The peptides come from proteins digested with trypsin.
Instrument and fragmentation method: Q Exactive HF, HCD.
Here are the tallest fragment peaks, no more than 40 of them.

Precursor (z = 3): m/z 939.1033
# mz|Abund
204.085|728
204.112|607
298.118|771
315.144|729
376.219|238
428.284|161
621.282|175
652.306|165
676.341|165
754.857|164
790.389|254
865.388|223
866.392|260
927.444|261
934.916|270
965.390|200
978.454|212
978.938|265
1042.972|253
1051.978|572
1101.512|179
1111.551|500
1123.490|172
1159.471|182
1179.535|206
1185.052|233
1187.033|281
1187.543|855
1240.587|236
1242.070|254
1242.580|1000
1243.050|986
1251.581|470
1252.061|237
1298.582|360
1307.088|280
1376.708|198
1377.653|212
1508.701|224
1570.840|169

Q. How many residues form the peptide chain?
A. It has 23 residues.

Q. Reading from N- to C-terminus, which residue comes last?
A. Lysine, written K.

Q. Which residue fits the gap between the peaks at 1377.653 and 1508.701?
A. Observed 131.048, residue mass 131.040, matched to methionine (M).

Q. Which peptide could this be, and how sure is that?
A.
1) WQQGNVFSC[+71.0371]SVMHEALHNHYTQK: very strong

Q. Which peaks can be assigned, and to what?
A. y21-17^2 (1242.580) | b2-17 (298.118) | b2 (315.144) | y17^2 (1051.978) | y9 (1111.551) | y20^2 (1187.033) | y15^2 (934.916) | y7 (927.444) | y21-18^2 (1242.070) | y6 (790.389) | y17-18^2 (1042.972) | y3 (376.219) | y10 (1240.587) | y12 (1508.701) | y16^2 (978.454) | y11 (1377.653) | y18^2 (1101.512) | y5 (676.341) | y12^2 (754.857)

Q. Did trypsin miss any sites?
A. Count: 0.

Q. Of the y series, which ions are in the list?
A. y3, y5, y6, y7, y9, y10, y11, y12, y15, y16, y17, y18 and y20.

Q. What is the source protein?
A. Immunoglobulin gamma-1 heavy chain (P0DOX5), residues 419 to 441; the same sequence is also encoded elsewhere (other genes: 2).